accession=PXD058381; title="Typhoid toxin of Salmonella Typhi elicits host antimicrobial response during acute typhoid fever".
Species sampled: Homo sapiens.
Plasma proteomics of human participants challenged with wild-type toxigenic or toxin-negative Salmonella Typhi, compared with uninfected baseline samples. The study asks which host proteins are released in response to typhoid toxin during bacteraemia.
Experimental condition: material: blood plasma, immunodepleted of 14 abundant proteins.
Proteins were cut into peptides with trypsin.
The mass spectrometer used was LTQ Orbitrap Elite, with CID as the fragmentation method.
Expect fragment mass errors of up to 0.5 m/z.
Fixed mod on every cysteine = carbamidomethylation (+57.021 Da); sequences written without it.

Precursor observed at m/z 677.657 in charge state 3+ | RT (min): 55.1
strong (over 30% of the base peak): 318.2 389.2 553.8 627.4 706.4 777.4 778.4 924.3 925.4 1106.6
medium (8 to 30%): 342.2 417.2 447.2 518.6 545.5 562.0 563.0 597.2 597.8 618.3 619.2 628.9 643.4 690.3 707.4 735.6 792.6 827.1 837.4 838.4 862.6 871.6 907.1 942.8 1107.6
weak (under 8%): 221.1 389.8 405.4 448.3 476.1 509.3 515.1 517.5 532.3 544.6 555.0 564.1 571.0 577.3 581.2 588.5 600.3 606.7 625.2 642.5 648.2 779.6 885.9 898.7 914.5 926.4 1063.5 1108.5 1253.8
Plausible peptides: none found
Neutral mass: 2029.949 Da